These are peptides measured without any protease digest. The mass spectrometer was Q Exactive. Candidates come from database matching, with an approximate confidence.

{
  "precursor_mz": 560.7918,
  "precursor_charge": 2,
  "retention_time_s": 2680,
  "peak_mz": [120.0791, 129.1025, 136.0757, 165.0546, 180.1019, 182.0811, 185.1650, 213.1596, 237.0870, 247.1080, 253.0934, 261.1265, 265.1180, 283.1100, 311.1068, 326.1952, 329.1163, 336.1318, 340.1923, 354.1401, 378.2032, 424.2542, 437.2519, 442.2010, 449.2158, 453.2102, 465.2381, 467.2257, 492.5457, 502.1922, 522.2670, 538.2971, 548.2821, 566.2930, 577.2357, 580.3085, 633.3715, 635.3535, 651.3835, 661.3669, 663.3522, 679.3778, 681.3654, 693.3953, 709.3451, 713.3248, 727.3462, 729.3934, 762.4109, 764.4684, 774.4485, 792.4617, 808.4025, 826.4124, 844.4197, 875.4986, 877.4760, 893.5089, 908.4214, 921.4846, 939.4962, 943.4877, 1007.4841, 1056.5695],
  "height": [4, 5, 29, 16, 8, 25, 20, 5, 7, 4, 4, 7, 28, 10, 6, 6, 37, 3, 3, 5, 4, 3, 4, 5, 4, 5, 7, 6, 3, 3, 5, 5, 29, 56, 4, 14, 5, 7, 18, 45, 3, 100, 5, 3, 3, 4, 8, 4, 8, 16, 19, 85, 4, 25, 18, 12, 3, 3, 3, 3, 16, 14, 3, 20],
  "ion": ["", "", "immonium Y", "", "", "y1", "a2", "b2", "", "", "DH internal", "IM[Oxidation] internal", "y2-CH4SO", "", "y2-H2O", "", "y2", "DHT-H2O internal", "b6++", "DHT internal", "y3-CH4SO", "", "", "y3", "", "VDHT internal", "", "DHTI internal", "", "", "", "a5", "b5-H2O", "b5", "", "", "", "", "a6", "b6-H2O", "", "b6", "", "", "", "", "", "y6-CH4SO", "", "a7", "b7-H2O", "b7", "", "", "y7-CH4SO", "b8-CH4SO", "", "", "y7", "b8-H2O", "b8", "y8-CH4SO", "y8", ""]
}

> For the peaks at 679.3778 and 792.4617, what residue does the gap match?
The gap equals 113.0839 and corresponds to leucine or isoleucine (L/I), which has a residue mass of 113.0841.

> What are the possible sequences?
IVDHTIIM[Oxidation]Y (99%)

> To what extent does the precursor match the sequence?
The calculated m/z equals 560.7890; accordingly, the error equals +5.0 ppm.

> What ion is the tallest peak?
At m/z 679.3778 the ion is b6, which denotes the first 6 residues (IVDHTI), charge 1+.

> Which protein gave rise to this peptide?
Protein SCO1 homolog, mitochondrial (SCO1, O75880), residues 257 to 265.